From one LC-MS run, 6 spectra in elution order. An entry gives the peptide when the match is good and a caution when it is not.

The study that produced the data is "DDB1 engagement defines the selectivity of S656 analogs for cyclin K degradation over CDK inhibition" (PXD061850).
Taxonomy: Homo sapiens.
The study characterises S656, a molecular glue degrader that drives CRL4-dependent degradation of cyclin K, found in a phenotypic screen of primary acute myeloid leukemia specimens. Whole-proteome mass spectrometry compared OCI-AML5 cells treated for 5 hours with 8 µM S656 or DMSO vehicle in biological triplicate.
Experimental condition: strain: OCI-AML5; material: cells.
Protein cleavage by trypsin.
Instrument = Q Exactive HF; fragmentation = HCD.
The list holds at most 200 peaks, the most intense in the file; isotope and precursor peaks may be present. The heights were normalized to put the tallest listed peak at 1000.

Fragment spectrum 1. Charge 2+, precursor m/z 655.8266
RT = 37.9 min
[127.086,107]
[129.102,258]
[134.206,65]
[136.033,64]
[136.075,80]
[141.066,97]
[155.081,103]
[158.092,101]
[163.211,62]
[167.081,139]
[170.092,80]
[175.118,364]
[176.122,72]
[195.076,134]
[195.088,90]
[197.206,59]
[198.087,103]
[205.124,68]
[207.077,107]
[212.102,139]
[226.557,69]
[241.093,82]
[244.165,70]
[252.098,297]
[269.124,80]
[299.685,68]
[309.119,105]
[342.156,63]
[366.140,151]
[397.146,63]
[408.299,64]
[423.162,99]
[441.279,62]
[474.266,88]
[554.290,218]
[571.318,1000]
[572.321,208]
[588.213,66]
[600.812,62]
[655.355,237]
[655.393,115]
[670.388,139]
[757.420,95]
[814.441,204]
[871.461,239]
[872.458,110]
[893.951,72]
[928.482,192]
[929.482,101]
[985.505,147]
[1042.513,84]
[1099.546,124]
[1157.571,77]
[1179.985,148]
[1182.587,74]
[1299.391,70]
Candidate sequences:
#1 [+26.0157]-QGGGGGGGSVPGIER | 30%
#2 anything else | 70%
What each peak is:
mz,ion
175.118,y1
474.266,y4
571.318,y5
670.388,y6
757.420,y7
814.441,y8
871.461,y9
928.482,y10
985.505,y11
1099.546,y13
155.081,b1
212.102,b2
269.124,b3
158.092,y1-17
554.290,y5-17
195.076,b2-17
252.098,b3-17
309.119,b4-17
366.140,b5-17
423.162,b6-17
127.086,a1
176.122,y1+i
572.321,y5+i
872.458,y9+i
929.482,y10+i

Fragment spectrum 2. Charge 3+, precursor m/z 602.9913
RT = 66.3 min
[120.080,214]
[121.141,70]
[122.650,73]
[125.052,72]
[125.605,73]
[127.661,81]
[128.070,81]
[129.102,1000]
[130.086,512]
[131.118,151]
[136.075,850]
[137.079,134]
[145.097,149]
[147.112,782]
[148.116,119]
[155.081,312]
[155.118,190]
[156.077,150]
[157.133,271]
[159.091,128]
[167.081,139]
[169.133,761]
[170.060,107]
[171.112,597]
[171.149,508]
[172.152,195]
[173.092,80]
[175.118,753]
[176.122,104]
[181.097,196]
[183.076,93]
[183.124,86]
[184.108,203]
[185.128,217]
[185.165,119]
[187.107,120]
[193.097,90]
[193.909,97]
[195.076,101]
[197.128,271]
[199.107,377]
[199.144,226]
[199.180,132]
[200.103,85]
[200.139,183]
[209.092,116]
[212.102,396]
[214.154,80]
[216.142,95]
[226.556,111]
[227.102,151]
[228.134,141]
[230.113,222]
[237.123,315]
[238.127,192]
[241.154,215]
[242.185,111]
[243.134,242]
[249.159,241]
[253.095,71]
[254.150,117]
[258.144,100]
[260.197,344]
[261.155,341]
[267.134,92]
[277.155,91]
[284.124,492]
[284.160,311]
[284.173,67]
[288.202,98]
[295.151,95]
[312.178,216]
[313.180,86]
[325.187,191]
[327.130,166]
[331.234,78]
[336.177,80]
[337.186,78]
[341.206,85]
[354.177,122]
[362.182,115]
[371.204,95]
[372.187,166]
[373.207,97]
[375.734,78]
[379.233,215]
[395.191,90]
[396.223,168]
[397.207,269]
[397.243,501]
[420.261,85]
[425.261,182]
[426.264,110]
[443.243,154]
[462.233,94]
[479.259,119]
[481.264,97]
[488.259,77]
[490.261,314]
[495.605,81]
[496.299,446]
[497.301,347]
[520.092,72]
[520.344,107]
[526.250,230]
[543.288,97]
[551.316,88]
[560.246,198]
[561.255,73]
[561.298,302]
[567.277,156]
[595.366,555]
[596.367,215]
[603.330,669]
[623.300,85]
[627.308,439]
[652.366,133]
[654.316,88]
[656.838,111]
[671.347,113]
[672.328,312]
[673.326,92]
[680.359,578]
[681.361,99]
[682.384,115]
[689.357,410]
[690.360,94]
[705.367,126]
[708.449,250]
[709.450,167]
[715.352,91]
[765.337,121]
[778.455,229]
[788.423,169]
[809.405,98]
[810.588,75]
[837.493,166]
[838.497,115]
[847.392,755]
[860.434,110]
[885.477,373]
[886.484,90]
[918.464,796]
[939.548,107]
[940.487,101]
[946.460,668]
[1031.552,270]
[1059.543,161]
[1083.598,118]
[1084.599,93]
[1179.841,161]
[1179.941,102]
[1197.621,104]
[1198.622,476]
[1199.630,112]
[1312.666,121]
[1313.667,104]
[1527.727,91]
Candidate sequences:
#1 [+26.0157]-EKLPGELEPVQATQNK | 85%
#2 anything else | 15%
What each peak is:
mz,ion
147.112,y1
261.155,y2
490.261,y4
561.298,y5
689.357,y6
788.423,y7
885.477,y8
443.243,y8(2+)
284.160,b2
397.243,b3
551.316,b5
680.359,b6
129.102,y1-18
130.086,y1-17
371.204,y3-18
372.187,y3-17
237.123,y4-17(2+)
543.288,y5-18
671.347,y6-18
672.328,y6-17
336.177,y6-18(2+)
267.134,b2-17
379.233,b3-18
128.070,a1
652.366,a6
284.124,int. PGE
325.187,int. PVQ
396.223,int. PVQA
397.207,int. LPGE
526.250,int. PGELE
623.300,int. PGELEP
148.116,y1+i
673.326,y6-17+i
681.361,b6+i
690.360,y6+i
886.484,y8+i

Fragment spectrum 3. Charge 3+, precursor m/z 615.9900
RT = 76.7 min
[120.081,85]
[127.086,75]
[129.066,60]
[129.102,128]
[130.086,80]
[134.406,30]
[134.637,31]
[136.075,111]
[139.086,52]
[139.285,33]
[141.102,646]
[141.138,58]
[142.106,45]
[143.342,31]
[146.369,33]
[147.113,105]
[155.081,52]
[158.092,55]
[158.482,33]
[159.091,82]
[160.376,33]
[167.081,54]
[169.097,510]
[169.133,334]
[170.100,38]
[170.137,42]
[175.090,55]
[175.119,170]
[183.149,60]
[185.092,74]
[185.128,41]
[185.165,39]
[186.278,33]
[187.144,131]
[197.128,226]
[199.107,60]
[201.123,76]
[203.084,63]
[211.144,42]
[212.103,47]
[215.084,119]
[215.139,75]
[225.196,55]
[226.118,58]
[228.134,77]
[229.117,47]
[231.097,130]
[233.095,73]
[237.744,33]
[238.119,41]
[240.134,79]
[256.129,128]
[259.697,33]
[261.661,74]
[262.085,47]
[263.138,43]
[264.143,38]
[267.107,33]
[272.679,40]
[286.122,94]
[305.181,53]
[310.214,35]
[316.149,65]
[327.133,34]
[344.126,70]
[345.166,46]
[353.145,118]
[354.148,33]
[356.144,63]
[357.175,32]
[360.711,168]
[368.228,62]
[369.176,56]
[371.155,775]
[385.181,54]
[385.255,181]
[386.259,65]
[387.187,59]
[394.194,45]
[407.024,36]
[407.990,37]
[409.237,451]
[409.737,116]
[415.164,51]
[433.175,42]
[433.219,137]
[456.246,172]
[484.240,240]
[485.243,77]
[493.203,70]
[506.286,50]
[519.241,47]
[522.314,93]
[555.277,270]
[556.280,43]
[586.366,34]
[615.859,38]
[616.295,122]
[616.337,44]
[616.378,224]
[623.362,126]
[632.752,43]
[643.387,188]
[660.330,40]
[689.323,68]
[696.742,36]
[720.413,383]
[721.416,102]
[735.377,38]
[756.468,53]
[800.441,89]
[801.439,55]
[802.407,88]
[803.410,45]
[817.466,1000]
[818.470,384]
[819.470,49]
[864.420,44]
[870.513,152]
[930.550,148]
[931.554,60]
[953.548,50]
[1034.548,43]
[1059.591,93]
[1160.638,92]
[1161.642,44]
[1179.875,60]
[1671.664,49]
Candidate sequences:
#1 [+26.0157]-AASDIAMTELPPTHPIR | 90%
What each peak is:
mz,ion
175.119,y1
385.255,y3
522.314,y4
261.661,y4(2+)
623.362,y5
720.413,y6
360.711,y6(2+)
817.466,y7
409.237,y7(2+)
930.550,y8
1059.591,y9
1160.638,y10
169.097,b2
256.129,b3
371.155,b4
484.240,b5
555.277,b6
158.092,y1-17
368.228,y3-17
800.441,y7-17
238.119,b3-18
353.145,b4-18
141.102,a2
228.134,a3
456.246,a5
175.090,int. AM-28
183.149,int. LP-28
185.128,int. IA
199.107,int. PT
201.123,int. DI-28
203.084,int. AM
211.144,int. LP
215.084,int. MT-18
229.117,int. DI
231.097,int. TE
233.095,int. MT
316.149,int. SDI
387.187,int. ASDI
433.175,int. AMTE
433.219,int. PPTH
142.106,a2+i
170.100,b2+i
354.148,b4-18+i
386.259,y3+i
409.737,y7(2+)+i
485.243,b5+i
556.280,b6+i
721.416,y6+i
801.439,y7-17+i
818.470,y7+i
819.470,y7+2i
931.554,y8+i
1161.642,y10+i

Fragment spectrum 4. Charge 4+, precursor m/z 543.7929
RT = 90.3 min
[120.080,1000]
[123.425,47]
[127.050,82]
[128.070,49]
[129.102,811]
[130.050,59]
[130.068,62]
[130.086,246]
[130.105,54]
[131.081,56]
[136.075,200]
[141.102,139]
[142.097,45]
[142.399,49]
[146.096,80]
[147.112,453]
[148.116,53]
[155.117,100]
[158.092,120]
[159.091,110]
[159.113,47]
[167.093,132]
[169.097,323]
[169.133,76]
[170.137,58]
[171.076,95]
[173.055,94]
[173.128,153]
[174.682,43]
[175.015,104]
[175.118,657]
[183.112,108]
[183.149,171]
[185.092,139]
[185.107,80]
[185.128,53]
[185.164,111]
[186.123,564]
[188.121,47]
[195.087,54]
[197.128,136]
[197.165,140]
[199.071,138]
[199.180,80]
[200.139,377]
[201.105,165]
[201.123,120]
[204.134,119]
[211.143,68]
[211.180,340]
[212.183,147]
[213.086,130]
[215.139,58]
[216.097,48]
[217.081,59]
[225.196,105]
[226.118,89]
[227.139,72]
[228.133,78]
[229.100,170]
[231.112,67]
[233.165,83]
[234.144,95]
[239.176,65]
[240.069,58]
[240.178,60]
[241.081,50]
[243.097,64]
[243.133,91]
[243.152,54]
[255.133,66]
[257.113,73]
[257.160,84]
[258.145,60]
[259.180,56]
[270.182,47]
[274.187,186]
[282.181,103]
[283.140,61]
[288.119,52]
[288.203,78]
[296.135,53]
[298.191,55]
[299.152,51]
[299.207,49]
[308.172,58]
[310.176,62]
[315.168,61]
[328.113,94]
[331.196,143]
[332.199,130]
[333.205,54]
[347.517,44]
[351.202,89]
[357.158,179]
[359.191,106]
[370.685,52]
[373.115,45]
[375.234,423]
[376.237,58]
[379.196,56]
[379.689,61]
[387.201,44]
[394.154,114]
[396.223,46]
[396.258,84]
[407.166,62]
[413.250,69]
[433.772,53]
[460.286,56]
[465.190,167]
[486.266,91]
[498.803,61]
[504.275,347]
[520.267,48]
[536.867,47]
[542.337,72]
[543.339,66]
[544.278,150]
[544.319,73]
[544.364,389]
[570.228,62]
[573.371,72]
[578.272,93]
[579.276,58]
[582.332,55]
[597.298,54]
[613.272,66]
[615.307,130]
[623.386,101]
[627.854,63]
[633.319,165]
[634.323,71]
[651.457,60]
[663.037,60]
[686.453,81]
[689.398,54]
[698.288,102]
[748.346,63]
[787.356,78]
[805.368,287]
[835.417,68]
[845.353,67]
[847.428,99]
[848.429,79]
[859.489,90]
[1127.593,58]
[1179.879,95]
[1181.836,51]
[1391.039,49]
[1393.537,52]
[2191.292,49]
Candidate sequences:
#1 [+57.0215]-NLKPIKPMQFLGDEETVR | 65%
#2 NLK[+57.0215]PIKPMQFLGDEETVR | 5%
#3 anything else | 30%
The peaks do not settle the modification site.
What each peak is under the best match:
mz,ion
175.118,y1
274.187,y2
375.234,y3
188.121,y3(2+)
504.275,y4
633.319,y5
748.346,y6
805.368,y7
597.298,y10(2+)
413.250,b3
623.386,b5
627.854,b10(2+)
158.092,y1-17
486.266,y4-18
615.307,y5-18
787.356,y7-18
396.223,b3-17
257.160,a2
357.158,int. PMQ
120.080,immonium F
376.237,y3+i
634.323,y5+i

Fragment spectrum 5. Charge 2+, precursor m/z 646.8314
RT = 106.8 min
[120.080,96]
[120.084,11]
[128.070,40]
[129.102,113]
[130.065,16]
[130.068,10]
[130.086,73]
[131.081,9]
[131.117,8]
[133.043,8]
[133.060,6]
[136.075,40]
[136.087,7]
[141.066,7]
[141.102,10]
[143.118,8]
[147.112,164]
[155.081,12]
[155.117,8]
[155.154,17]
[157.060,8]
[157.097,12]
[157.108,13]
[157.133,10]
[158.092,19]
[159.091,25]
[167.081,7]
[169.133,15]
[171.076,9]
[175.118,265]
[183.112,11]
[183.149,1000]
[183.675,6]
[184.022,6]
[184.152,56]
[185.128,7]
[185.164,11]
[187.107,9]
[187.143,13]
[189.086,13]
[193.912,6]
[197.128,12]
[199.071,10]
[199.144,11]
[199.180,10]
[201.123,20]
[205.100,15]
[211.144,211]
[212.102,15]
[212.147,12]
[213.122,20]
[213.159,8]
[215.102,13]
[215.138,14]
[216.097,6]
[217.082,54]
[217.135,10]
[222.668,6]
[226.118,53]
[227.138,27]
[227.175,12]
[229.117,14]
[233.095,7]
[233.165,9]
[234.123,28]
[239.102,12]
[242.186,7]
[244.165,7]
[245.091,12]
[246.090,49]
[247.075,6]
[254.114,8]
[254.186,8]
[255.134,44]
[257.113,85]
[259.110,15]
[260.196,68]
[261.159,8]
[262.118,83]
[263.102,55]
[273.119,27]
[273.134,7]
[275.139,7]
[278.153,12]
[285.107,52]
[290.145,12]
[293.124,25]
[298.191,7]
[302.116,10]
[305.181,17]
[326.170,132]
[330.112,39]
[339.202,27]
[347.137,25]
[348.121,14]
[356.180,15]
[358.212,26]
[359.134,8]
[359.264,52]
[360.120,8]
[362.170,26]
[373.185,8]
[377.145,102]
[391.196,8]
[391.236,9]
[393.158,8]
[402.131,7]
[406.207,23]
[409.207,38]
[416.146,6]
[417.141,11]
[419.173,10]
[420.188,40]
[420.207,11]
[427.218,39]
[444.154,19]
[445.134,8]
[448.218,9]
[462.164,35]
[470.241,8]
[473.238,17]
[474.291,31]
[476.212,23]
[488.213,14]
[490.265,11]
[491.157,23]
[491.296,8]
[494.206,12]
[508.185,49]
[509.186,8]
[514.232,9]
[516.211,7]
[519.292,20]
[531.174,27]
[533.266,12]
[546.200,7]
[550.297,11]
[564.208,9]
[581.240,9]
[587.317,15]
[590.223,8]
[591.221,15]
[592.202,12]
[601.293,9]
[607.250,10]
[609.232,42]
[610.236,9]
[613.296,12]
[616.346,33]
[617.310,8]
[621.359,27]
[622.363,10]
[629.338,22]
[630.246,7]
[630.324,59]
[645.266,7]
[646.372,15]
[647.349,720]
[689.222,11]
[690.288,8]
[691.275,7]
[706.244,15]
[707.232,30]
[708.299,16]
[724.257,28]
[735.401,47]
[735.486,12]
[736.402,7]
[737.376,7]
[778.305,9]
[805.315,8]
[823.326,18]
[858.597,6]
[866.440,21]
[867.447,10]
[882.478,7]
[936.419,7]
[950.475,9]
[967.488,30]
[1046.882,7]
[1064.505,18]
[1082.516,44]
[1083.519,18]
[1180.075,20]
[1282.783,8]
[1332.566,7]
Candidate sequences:
#1 [+26.0157]-ALDTMNFDVIK | 85%
#2 anything else | 15%
What each peak is:
mz,ion
147.112,y1
260.196,y2
359.264,y3
474.291,y4
621.359,y5
735.401,y6
866.440,y7
967.488,y8
1082.516,y9
211.144,b2
326.170,b3
427.218,b4
129.102,y1-18
130.086,y1-17
242.186,y2-18
1064.505,y9-18
409.207,b4-18
183.149,a2
185.164,int. VI-28
187.107,int. DV-28
189.086,int. DT-28
199.071,int. DT-18
201.123,int. LD-28
205.100,int. TM-28
213.159,int. VI
215.102,int. DV
217.082,int. DT
229.117,int. LD
233.095,int. TM
234.123,int. NF-28
246.090,int. MN
262.118,int. NF
263.102,int. FD
330.112,int. DTM-18
347.137,int. TMN
348.121,int. DTM
362.170,int. FDV
377.145,int. NFD
393.158,int. MNF
462.164,int. DTMN
476.212,int. NFDV
494.206,int. TMNF
508.185,int. MNFD
120.080,immonium F
184.152,a2+i
212.147,b2+i
509.186,int. MNFD+i
622.363,y5+i
736.402,y6+i
867.447,y7+i
1083.519,y9+i

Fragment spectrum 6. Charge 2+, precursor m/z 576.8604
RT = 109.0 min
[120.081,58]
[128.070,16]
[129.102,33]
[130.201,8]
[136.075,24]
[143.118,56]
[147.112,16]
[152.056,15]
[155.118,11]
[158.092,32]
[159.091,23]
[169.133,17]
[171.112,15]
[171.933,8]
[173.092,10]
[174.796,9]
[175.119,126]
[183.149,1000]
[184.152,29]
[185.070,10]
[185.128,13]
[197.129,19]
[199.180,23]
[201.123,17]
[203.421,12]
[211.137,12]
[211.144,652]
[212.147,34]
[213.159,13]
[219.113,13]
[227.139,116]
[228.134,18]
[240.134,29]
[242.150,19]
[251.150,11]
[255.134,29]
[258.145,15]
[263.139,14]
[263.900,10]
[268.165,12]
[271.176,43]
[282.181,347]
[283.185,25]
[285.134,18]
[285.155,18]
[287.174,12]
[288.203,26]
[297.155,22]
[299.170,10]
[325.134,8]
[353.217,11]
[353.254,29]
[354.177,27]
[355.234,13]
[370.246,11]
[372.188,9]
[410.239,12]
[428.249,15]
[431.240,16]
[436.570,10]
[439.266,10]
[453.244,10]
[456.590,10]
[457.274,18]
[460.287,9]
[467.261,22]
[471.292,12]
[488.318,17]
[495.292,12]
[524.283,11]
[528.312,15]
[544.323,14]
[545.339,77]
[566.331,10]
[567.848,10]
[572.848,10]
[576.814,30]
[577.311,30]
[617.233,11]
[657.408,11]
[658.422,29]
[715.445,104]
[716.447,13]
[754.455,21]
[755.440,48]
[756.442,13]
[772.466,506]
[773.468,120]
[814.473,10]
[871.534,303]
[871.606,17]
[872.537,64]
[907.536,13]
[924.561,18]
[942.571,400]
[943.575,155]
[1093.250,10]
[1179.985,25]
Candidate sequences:
#1 [+26.0157]-ALAVGGLGSIIR | 85%
#2 anything else | 15%
What each peak is:
mz,ion
175.119,y1
288.203,y2
488.318,y4
545.339,y5
658.422,y6
715.445,y7
772.466,y8
871.534,y9
942.571,y10
211.144,b2
282.181,b3
495.292,b6
158.092,y1-17
271.176,y2-17
471.292,y4-17
528.312,y5-17
754.455,y8-18
755.440,y8-17
924.561,y10-18
183.149,a2
567.848,parent-18(2+)
143.118,int. AV-28
171.112,int. AV
185.128,int. LA
201.123,int. SI
228.134,int. AVG
240.134,int. LGS-18
258.145,int. LGS
285.155,int. AVGG
184.152,a2+i
212.147,b2+i
283.185,b3+i
716.447,y7+i
756.442,y8-17+i
773.468,y8+i
872.537,y9+i
943.575,y10+i